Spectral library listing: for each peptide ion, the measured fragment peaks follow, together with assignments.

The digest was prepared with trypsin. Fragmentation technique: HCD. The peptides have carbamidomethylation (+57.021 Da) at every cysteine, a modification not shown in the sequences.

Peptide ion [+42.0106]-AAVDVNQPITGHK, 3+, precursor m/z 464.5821
#1 (101.072 114) (Imm-Q)
#2 (104.054 97)
#3 (110.072 275) (Imm-H)
#4 (114.055 339) (b1)
#5 (120.081 221)
#6 (129.102 165) (y1-18)
#7 (130.087 133) (y1-17)
#8 (132.077 242)
#9 (136.076 135)
#10 (143.118 662)
#11 (147.113 224) (y1)
#12 (169.097 103)
#13 (171.113 223)
#14 (175.119 92)
#15 (183.149 103)
#16 (185.092 420) (b2)
#17 (187.108 741)
#18 (199.181 259)
#19 (200.139 114)
#20 (214.119 107)
#21 (215.103 355)
#22 (226.082 126)
#23 (227.175 108)
#24 (243.109 293)
#25 (284.169 134) (y2)
#26 (286.140 289) (AVD internal)
#27 (289.162 149)
#28 (296.136 83) (TGH internal)
#29 (329.145 153) (DVN internal)
#30 (341.193 137) (y3)
#31 (430.225 162)
#32 (442.242 351) (y4)
#33 (461.210 87)
#34 (506.275 115) (PITGH internal)
#35 (574.294 148)
#36 (634.369 95) (y6-18)
#37 (652.379 1000) (y6)
#38 (703.336 287)
#39 (763.412 200) (y7-17)
#40 (894.480 206) (y8)
Match probability: 99%